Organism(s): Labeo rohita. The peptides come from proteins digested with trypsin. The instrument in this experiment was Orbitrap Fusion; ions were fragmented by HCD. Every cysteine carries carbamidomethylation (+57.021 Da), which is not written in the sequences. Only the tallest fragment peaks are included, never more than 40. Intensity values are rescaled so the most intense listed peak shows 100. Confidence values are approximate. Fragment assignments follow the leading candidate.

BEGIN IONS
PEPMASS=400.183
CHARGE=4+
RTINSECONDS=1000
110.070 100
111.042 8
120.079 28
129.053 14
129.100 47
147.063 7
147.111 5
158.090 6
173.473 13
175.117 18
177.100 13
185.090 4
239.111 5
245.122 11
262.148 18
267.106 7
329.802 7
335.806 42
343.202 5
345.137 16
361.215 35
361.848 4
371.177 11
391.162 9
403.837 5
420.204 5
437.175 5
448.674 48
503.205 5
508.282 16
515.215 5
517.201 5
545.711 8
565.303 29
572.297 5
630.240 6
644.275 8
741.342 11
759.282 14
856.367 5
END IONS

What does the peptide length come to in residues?
Residue count: 13.

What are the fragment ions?
110.07 immonium H
448.67 b7^2
361.22 y3
565.30 y5
120.08 immonium F
262.15 y2
175.12 y1
345.14 b8^3
508.28 y4
245.12 y2-NH3
391.16 b6^2
545.71 b9^2
267.11 b2
158.09 y1-NH3
517.20 b8^2
343.20 y3-H2O
239.11 a2
515.22 internal-DRQD

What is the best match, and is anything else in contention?
HEDRQDDHGFVSR
Estimated probability: 99%
Runners-up: none

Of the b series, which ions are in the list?
b2, b6, b7, b8 and b9.